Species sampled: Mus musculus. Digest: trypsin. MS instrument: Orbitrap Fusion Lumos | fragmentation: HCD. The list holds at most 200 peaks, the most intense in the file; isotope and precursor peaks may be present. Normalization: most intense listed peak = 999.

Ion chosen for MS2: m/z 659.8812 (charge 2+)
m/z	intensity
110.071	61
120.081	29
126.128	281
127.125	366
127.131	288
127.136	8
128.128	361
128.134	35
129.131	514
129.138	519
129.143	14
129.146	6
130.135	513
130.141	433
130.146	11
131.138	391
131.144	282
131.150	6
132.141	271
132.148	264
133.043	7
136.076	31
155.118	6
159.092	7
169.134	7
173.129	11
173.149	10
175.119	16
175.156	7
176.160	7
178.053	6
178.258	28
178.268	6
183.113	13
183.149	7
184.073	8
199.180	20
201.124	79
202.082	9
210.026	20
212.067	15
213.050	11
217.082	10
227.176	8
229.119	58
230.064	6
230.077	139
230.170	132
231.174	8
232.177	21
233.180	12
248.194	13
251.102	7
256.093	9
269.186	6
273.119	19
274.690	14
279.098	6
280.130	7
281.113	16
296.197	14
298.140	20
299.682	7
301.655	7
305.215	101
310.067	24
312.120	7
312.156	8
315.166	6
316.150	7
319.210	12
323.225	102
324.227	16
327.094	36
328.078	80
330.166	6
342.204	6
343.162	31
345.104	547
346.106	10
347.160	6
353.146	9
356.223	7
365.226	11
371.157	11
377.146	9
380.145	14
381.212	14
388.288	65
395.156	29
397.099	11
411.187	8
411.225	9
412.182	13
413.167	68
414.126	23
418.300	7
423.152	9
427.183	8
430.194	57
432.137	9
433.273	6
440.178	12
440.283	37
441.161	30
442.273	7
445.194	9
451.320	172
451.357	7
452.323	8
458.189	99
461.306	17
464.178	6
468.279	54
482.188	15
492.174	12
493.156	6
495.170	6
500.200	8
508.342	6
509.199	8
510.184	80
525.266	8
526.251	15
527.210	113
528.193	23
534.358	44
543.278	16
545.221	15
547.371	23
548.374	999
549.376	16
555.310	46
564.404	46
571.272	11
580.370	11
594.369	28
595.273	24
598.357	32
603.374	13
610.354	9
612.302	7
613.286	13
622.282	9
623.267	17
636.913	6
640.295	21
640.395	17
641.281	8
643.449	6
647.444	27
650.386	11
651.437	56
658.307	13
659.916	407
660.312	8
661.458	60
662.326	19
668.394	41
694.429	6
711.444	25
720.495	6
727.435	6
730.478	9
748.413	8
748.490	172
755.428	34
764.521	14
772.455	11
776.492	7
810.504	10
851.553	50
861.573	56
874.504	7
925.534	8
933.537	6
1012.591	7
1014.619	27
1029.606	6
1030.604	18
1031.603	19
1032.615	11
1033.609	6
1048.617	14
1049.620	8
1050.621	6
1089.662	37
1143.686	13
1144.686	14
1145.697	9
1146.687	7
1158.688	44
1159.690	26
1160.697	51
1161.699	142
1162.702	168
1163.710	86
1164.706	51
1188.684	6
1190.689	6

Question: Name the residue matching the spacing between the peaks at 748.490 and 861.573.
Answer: The peaks are 113.083 apart, matching leucine or isoleucine (L/I) with residue mass 113.084.

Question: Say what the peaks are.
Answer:
* 126.128 = reporter
* 127.125 = reporter
* 127.131 = reporter
* 127.136 = reporter
* 128.128 = reporter
* 128.134 = reporter
* 129.131 = reporter
* 129.138 = reporter
* 129.143 = reporter
* 130.135 = reporter
* 130.141 = reporter
* 130.146 = reporter
* 131.138 = reporter
* 131.144 = reporter
* 131.150 = reporter
* 132.141 = reporter
* 132.148 = reporter
* 173.129 = internal-IS-CO
* 183.113 = internal-IS-H2O
* 199.180 = internal-LI-CO
* 201.124 = internal-IS
* 202.082 = a2
* 212.067 = b2-H2O
* 213.050 = b2-NH3
* 227.176 = internal-LI
* 229.119 = internal-DL
* 230.077 = b2
* 305.215 = cleaved tag
* 327.094 = b3-H2O
* 328.078 = b3-NH3
* 342.204 = internal-DLI
* 343.162 = internal-NDL
* 345.104 = b3
* 346.106 = b3 isotope
* 430.194 = a4
* 440.178 = b4-H2O
* 441.161 = b4-NH3
* 451.320 = y1
* 452.323 = y1 isotope
* 458.189 = b4
* 543.278 = a5
* 548.374 = y2
* 549.376 = y2 isotope
* 571.272 = b5
* 640.295 = b6-H2O
* 641.281 = b6-NH3
* 643.449 = y3-H2O
* 730.478 = y4-H2O
* 748.490 = y4
* 861.573 = y5

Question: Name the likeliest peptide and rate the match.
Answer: DNDLISLPK(tmtpro)
Confidence in the match: 0.99

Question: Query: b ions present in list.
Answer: b2, b3, b4 and b5.

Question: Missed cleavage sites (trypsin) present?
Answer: Zero missed sites.

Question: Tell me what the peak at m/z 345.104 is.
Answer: m/z 345.104 is due to b3, that is, the first 3 residues (DND), charge 1+.

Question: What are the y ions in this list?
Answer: y1, y2, y4 and y5.